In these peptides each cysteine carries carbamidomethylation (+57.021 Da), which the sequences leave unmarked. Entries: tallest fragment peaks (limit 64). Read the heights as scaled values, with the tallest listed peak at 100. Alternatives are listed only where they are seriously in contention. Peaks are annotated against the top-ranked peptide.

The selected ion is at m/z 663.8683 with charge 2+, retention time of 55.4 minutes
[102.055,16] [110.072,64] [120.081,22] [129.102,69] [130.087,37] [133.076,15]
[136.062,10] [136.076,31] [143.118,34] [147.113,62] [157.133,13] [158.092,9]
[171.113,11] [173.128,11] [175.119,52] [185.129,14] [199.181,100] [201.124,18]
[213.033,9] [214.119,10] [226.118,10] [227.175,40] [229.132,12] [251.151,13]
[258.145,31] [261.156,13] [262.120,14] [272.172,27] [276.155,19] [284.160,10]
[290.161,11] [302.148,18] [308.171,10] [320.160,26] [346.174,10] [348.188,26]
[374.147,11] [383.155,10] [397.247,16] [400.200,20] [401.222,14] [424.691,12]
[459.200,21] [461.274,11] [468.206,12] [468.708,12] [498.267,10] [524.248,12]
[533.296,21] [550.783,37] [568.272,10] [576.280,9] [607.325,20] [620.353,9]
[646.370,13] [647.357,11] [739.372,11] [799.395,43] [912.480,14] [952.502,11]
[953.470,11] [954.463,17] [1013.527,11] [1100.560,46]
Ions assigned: y1 147.113, y2 276.155, y5 533.296, y7 799.395, y7²⁺ 400.200, y8 912.480, y9 1013.527, y10 1100.560, y10²⁺ 550.783, y11²⁺ 607.325, b2 227.175, b9 952.502, y1-H2O 129.102, y1-NH3 130.087, y2-H2O 258.145, y9-H2O²⁺ 498.267, b4-H2O 397.247, a2 199.181, int(LS-CO) 173.128, int(LS) 201.124, int(LH) 251.151, immonium E 102.055, immonium H 110.072
Candidate peptides: {"LLSTLHETGVEK": "99%"}
Formula: C58H99N15O20
Mass error: +2.2 ppm
Intensity explained: 54%
Cleavages seen: 9 of 11
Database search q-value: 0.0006
Protein match: Hypoxanthine phosphoribosyltransferase (hprt-1, Q9NF11)
Order not fixed by the main ion series: H6-E7, T8-G9

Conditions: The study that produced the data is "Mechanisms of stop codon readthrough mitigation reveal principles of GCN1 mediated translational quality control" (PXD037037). The study covers Caenorhabditis elegans and Homo sapiens. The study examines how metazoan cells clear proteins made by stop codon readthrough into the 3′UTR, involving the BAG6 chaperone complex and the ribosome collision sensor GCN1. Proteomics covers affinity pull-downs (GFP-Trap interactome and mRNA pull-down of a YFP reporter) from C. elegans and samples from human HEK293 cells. Protease: trypsin. Fragmentation by HCD; spectra measured on Q Exactive HF.